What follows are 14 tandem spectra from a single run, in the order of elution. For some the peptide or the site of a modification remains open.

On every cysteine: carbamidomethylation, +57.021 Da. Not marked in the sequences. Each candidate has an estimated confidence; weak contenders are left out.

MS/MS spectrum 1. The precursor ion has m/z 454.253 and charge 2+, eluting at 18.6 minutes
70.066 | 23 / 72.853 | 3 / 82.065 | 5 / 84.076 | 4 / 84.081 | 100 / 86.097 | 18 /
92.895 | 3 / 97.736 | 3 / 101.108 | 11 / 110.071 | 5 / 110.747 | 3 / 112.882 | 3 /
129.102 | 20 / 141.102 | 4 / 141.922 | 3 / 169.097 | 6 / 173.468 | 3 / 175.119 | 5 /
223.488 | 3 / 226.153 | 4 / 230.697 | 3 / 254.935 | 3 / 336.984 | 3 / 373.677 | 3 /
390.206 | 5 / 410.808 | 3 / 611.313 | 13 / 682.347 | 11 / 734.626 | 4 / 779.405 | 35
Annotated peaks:
mz,ion
70.066,imm. P
84.081,imm. K-NH3
101.108,a1
175.119,y1
226.153,b2
390.206,y7(2+)
611.313,y5
682.347,y6
779.405,y7
Sequences that fit:
#1 KPASSYVR - 0.80

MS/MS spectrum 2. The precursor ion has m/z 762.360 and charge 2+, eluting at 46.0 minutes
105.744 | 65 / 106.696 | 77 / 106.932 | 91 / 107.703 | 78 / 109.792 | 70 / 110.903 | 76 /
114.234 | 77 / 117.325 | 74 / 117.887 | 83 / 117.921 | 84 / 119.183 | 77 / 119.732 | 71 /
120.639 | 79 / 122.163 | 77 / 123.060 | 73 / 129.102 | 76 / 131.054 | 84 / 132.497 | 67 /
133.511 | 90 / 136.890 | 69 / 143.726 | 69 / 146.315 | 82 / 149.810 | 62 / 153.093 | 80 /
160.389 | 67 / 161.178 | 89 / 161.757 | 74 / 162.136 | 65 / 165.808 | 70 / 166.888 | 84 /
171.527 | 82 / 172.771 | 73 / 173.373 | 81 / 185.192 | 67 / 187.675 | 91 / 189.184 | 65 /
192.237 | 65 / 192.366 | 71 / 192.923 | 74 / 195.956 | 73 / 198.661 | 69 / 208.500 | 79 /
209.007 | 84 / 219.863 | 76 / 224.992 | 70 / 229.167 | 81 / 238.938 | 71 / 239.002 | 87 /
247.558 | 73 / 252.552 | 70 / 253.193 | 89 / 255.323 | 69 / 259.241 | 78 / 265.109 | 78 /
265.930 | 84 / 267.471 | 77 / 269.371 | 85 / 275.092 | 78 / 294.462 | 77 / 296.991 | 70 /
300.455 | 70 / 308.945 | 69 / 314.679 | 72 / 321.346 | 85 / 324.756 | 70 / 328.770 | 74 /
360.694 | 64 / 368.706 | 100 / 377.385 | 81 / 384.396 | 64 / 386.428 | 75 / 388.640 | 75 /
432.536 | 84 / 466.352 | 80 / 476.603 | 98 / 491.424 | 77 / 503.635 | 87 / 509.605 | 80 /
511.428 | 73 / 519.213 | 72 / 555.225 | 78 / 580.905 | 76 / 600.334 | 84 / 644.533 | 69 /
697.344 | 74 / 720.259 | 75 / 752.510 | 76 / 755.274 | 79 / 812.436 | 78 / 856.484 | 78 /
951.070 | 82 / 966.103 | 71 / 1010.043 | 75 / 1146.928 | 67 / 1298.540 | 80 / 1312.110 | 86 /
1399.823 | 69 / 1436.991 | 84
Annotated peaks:
mz,ion
129.102,y1-H2O
812.436,y7
Sequences that fit:
#1 KDM(ox)SSM(ox)ISSYSKK - 0.35

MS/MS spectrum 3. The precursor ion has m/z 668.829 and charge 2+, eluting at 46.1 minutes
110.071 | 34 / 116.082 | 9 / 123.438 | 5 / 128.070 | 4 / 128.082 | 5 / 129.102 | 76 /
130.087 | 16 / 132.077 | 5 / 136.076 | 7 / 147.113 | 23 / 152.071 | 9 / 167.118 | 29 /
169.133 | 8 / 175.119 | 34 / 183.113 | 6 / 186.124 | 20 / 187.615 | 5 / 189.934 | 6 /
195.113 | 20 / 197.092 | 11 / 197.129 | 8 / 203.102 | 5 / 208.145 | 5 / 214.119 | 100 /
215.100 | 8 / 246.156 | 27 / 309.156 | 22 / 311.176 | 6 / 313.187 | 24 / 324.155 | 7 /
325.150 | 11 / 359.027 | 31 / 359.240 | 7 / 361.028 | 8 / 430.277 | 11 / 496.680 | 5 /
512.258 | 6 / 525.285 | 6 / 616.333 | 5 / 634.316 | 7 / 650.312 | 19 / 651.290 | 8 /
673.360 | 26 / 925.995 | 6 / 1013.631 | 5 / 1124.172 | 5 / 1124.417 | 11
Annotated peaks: -
Sequences that fit: unidentified

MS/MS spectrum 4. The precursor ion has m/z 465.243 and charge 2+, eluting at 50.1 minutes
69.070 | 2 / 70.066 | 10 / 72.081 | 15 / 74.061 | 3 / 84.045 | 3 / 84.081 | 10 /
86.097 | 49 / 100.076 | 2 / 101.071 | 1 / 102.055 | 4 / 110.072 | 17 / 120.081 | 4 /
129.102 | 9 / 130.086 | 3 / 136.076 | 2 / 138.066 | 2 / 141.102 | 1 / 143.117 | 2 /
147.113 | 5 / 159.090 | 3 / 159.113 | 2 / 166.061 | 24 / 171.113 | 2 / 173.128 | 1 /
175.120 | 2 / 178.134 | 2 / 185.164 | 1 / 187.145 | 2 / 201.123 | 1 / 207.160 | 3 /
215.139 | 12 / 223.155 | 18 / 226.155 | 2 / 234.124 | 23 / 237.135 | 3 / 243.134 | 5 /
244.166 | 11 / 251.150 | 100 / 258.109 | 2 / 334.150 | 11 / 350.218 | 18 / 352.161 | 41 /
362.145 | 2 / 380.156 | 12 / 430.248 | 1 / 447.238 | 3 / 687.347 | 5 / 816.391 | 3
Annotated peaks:
mz,ion
70.066,imm. P
84.045,imm. E-H2O
84.081,imm. K-NH3
86.097,imm. L/I
102.055,imm. E
129.102,y1-H2O
130.086,y1-NH3
147.113,y1
159.090,imm. W
215.139,a2
226.155,y2-H2O
243.134,b2
244.166,y2
258.109,internal AAD
430.248,y3
687.347,y6
816.391,y7
Sequences that fit:
#1 IEAADWPK - 0.80

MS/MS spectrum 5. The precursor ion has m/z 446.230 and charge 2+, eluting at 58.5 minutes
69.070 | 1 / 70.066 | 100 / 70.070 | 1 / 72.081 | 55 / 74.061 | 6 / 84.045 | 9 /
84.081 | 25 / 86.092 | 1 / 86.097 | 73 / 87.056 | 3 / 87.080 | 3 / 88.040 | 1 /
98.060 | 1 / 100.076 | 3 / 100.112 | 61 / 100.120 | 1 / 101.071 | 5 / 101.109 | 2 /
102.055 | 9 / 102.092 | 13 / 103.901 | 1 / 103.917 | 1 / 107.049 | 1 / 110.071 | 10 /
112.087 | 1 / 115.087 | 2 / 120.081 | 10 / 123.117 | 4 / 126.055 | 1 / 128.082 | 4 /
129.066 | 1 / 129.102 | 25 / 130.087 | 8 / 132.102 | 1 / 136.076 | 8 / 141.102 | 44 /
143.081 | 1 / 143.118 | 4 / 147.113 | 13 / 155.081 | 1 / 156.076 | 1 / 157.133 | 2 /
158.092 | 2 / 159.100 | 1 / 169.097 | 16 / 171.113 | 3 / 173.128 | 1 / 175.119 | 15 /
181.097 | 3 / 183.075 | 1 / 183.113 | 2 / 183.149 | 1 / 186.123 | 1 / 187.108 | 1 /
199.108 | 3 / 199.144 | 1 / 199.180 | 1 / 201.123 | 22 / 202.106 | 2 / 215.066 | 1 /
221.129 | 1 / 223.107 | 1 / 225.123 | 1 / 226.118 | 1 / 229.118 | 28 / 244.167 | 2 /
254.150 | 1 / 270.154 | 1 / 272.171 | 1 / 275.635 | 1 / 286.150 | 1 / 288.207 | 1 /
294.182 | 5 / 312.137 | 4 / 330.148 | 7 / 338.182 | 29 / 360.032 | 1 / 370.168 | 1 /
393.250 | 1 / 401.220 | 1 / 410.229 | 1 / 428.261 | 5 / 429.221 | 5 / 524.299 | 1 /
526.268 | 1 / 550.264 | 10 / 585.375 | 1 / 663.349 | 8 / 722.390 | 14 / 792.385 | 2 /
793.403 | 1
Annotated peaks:
mz,ion
70.066,imm. P
72.081,imm. V
84.045,imm. E-H2O
86.097,imm. L/I
88.040,imm. D
102.055,imm. E
112.087,imm. R-NH3
136.076,imm. Y
158.092,y1-NH3
175.119,y1
201.123,a2
229.118,b2
275.635,y4(2+)
338.182,y2
550.264,y4
663.349,y5
792.385,y6
Sequences that fit:
#1 VELPDYR - 0.50

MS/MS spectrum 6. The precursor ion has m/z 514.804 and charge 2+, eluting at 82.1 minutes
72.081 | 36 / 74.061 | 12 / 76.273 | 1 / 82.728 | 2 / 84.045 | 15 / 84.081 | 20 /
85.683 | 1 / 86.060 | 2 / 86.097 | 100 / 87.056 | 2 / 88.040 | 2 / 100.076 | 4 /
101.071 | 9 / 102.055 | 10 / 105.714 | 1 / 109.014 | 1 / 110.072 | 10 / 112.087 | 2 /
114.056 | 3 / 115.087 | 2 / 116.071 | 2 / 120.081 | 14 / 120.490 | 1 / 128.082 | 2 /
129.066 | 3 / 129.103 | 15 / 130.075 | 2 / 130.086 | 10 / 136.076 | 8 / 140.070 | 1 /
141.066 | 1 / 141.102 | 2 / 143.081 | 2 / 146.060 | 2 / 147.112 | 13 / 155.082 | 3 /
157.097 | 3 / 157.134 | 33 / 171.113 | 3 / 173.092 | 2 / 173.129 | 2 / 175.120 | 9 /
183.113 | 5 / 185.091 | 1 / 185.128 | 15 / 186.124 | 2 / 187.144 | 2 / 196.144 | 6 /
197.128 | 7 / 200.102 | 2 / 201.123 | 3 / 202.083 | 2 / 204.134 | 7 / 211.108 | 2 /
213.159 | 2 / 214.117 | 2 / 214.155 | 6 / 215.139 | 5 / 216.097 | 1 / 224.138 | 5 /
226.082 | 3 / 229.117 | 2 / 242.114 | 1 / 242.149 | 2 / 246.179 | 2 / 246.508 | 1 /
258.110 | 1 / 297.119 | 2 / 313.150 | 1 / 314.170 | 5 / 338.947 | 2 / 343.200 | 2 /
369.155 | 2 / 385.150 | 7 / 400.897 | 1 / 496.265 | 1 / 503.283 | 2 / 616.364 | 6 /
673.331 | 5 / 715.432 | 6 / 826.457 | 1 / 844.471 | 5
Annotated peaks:
mz,ion
72.081,imm. V
84.045,imm. E-H2O
84.081,imm. K-NH3
86.097,imm. L/I
101.071,imm. Q
102.055,imm. E
129.103,y1-H2O
130.086,y1-NH3
147.112,y1
157.134,a2
185.128,b2
201.123,internal EV-CO
211.108,internal EV-H2O
213.159,internal VL
229.117,internal EV
246.179,y2
314.170,b3
503.283,y4
616.364,y5
715.432,y6
826.457,y7-H2O
844.471,y7
Sequences that fit:
#1 ALEVLEQVK - 0.85
Modifications: none
Elemental formula: C46H81N11O15
Monoisotopic mass: 1027.5914 Da
Share of listed intensity explained: 62%
Protein: Chaperonin containing TCP1 subunit 6B (LOC100225248, H0Z3X8)

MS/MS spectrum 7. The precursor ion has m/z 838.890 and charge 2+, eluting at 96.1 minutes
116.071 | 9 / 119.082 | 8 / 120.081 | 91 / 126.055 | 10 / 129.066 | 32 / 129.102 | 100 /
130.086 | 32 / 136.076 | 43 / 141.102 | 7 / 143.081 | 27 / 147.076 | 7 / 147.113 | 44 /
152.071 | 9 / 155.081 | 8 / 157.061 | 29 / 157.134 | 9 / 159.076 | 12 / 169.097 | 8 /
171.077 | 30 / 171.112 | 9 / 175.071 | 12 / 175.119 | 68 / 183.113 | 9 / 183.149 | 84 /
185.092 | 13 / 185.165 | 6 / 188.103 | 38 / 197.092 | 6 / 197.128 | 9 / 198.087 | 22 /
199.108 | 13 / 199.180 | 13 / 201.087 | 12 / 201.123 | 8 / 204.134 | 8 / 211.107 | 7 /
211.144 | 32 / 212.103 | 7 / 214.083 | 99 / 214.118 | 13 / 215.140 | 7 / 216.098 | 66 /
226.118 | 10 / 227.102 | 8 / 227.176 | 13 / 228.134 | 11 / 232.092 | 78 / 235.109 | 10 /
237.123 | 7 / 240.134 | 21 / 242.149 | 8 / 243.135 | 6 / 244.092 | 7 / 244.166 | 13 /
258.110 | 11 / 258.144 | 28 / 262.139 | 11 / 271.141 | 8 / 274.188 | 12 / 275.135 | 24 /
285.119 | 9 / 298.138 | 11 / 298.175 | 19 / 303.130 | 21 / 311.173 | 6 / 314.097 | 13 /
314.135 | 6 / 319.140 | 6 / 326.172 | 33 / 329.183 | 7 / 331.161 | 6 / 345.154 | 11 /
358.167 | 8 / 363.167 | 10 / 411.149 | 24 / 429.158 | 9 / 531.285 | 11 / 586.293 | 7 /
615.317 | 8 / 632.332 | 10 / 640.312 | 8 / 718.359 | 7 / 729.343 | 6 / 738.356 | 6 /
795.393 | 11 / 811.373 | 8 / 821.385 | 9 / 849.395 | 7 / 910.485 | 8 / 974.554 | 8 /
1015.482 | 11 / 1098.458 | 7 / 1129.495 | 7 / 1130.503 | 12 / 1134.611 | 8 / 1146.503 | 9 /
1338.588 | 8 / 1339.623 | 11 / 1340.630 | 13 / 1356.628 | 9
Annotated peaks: -
Sequences that fit: unassigned

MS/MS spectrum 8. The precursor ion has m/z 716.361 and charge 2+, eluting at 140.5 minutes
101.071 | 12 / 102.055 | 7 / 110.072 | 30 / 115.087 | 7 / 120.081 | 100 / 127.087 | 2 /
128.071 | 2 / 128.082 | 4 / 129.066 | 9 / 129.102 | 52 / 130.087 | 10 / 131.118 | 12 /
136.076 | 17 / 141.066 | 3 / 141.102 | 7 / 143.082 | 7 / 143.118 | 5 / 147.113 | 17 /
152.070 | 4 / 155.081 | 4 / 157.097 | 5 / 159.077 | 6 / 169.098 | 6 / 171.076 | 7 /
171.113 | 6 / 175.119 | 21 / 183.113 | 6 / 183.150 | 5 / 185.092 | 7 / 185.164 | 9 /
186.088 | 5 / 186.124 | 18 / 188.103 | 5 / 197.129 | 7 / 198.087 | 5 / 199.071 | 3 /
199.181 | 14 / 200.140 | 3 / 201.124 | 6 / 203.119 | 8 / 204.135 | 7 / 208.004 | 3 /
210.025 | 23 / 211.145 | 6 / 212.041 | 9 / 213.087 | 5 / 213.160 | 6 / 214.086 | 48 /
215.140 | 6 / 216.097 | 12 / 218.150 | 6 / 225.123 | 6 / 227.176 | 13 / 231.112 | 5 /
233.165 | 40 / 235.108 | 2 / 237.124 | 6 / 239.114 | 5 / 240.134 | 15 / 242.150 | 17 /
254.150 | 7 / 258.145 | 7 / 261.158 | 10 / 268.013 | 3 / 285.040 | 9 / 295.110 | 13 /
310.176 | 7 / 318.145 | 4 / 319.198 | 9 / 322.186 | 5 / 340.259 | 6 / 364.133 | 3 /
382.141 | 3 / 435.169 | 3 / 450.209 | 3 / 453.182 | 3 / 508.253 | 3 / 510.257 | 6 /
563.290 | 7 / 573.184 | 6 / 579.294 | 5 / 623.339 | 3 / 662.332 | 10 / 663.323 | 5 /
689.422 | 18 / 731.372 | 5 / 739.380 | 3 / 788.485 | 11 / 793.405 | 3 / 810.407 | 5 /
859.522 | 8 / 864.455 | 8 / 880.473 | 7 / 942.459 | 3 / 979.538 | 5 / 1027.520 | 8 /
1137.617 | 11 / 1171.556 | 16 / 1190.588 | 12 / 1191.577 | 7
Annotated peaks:
mz,ion
101.071,imm. Q
102.055,imm. E
120.081,imm. F
136.076,imm. Y
175.119,y1
225.123,b2-NH3
242.150,b2
322.186,y2
508.253,y4
579.294,y5
864.455,y8
1027.520,y9
1190.588,y10
Sequences that fit:
#1 LQYYATIAGEFR - 0.80

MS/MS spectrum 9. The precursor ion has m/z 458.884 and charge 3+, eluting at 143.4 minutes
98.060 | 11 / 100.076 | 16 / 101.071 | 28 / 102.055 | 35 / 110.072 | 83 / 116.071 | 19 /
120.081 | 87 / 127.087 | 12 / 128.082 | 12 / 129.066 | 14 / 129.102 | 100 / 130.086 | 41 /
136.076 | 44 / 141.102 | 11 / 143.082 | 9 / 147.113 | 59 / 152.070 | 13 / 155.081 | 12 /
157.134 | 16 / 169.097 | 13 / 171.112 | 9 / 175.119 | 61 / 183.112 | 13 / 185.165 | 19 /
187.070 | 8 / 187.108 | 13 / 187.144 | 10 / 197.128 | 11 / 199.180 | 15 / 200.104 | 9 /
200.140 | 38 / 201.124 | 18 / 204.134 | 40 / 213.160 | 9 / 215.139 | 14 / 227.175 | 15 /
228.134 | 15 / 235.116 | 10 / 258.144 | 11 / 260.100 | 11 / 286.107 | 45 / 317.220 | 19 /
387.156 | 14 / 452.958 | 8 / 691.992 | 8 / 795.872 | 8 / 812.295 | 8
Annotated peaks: -
Sequences that fit: unidentified

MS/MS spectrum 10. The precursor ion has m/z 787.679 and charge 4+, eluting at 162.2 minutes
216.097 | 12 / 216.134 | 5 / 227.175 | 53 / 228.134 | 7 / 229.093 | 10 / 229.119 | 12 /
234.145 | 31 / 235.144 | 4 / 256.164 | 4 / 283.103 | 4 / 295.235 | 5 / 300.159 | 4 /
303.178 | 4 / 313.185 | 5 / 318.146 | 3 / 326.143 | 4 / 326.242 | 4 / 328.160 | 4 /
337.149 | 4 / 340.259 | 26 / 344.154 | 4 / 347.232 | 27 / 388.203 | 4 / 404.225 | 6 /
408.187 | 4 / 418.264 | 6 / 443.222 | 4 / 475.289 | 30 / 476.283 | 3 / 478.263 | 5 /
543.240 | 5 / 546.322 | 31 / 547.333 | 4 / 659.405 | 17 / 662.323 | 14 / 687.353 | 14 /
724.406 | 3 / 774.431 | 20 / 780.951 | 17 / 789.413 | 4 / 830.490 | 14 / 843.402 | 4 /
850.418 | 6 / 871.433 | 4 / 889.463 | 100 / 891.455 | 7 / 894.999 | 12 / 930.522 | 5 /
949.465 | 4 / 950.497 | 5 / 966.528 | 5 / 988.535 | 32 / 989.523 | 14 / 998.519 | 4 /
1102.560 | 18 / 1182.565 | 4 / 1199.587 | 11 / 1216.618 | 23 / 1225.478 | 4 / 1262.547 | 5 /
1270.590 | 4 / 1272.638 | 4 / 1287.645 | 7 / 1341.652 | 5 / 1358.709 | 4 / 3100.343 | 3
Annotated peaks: -
Sequences that fit: no peptide assigned

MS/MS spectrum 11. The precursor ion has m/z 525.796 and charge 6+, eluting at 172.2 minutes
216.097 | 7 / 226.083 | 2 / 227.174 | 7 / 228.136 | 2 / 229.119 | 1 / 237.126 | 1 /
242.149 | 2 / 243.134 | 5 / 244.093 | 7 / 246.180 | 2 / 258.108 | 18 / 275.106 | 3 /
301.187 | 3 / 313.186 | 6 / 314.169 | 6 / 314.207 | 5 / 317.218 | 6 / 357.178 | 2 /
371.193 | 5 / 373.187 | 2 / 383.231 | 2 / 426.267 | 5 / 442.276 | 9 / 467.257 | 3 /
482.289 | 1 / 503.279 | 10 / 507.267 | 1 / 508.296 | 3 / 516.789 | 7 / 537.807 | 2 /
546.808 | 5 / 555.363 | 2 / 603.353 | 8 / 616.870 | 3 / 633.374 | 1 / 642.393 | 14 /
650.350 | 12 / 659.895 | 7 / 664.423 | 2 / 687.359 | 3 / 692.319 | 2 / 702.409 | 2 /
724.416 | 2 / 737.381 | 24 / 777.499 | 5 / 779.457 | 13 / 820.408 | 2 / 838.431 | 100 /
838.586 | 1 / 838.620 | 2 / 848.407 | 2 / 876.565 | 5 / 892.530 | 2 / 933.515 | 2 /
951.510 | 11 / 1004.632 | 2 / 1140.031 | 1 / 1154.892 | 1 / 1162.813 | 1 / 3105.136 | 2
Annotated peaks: -
Sequences that fit: no reliable match
Seems to contain ions of: VLTSFGEAVK [z=2] - y2 246.180, b3 314.207, y3 317.218, y5 503.279, y6 650.350, y7 737.381, y8 838.431, y9 951.510

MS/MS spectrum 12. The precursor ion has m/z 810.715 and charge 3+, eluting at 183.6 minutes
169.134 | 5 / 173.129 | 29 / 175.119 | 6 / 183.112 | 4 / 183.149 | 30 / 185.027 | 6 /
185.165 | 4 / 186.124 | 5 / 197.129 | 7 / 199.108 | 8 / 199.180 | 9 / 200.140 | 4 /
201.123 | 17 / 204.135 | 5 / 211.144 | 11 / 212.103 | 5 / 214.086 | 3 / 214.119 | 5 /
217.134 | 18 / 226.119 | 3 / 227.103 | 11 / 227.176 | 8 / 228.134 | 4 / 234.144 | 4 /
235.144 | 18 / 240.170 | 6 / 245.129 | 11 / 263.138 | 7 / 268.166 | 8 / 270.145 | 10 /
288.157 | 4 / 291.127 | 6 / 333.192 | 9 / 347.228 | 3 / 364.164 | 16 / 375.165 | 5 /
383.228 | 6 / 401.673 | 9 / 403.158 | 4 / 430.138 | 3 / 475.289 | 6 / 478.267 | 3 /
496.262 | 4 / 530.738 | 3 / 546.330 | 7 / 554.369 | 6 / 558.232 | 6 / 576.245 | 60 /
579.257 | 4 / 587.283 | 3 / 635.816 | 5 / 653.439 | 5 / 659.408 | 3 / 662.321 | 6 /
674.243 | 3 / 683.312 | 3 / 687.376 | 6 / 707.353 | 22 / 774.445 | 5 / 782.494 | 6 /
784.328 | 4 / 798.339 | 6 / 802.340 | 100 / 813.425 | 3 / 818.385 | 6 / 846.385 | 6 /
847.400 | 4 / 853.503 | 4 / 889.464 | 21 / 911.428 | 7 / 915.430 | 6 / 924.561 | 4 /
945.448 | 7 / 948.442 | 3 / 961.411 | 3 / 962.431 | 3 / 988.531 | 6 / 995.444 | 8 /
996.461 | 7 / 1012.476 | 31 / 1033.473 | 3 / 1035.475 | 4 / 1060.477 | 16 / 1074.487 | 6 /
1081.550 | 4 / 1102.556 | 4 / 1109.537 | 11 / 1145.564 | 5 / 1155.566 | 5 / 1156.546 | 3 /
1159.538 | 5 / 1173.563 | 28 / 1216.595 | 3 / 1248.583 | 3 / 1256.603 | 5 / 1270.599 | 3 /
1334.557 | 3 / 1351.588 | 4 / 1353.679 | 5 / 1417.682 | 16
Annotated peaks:
mz,ion
173.129,a2
183.112,b2-H2O
201.123,b2
270.145,b3-H2O
288.157,b3
333.192,y2
383.228,b4-H2O
496.262,y3
707.353,y5
818.385,y6-NH3
948.442,b8-H2O
995.444,y7
1334.557,y10-NH3
1351.588,y10
1417.682,b12-H2O
Sequences that fit:
#1 SLSLYSEWLNQNCQPNYWK - 0.85
Modifications: only the fixed ones
Elemental formula: C110H156N28O33S
Monoisotopic mass: 2429.1110 Da
Share of listed intensity explained: 16%
Protein: N(4)-(Beta-N-acetylglucosaminyl)-L-asparaginase (AGA, H0Z7V0)
Likely interfering peptide: VYGEM(ox)LHVDIPFPIPEPDGCK [z=3] - b2 263.138, y3 364.164, y5 576.245, y7 802.340, b7 846.385, y8 915.430, b8 945.448, y9 1012.476, b9 1060.477, b10 1173.563, y11 1256.603

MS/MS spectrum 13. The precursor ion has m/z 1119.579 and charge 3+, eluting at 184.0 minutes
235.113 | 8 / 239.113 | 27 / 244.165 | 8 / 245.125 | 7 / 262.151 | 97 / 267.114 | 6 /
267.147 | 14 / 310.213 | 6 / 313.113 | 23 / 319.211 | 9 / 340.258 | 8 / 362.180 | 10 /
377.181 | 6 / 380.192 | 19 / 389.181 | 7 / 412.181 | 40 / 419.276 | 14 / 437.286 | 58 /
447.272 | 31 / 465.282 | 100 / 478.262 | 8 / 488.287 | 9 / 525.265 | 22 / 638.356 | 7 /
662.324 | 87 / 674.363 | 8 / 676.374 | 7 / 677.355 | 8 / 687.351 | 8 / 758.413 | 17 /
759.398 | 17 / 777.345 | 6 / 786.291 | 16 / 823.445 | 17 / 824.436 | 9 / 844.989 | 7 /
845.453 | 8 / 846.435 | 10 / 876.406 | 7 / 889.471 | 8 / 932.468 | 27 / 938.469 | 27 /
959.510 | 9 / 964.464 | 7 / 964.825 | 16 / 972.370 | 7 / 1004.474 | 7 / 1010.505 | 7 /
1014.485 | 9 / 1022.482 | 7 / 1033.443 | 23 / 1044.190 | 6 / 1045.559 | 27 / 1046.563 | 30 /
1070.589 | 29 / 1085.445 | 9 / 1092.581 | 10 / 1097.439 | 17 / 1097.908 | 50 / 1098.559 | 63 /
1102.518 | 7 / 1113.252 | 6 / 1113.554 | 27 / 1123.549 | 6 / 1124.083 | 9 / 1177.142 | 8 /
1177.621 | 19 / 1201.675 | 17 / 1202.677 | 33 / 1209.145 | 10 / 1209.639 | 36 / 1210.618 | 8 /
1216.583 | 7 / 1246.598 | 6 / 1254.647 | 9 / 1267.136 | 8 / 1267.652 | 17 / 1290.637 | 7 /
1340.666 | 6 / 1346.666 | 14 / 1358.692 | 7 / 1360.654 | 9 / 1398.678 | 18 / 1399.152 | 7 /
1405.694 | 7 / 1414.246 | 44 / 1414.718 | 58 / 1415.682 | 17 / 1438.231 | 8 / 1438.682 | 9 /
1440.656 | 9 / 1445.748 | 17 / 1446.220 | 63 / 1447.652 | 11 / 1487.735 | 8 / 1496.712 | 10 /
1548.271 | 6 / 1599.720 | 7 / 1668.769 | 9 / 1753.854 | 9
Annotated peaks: -
Sequences that fit: unassigned

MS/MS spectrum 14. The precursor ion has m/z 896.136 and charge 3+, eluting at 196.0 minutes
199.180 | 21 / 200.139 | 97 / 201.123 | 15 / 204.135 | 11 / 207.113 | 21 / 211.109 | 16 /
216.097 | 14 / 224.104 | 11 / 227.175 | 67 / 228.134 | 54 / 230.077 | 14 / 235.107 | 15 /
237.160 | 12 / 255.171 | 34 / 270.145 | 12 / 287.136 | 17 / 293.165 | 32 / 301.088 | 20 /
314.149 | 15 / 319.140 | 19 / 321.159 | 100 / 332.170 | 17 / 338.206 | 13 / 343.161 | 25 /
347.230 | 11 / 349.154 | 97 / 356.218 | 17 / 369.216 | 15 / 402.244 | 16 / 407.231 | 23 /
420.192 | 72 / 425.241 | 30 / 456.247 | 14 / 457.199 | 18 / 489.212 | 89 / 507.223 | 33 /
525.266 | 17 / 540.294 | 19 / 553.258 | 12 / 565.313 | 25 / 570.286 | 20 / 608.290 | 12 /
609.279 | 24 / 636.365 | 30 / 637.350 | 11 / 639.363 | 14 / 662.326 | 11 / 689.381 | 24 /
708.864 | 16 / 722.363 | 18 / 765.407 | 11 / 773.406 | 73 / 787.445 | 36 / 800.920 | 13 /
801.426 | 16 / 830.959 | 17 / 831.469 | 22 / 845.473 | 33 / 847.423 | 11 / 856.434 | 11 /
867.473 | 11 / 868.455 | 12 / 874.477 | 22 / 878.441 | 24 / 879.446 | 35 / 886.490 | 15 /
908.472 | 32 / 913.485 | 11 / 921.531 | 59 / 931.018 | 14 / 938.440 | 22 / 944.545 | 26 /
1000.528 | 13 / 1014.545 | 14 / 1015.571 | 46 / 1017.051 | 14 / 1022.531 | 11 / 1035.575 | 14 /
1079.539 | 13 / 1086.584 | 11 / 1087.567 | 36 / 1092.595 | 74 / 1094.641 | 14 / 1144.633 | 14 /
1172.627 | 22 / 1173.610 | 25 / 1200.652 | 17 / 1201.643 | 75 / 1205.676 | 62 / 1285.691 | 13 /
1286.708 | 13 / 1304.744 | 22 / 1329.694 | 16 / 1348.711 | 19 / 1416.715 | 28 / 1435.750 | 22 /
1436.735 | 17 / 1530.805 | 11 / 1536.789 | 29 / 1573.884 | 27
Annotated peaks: -
Sequences that fit: unidentified

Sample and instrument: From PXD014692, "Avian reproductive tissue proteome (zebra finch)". Species sampled: Taeniopygia guttata. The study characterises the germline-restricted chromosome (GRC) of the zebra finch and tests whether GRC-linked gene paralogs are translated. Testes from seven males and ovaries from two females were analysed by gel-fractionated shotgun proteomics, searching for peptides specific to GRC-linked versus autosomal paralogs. Experimental condition: run type: fraction series; extract: RIPA buffer protein extract, SDS-PAGE in-gel tryptic digest. The peptides result from digestion with trypsin. Fragmentation: HCD; instrument: Q Exactive.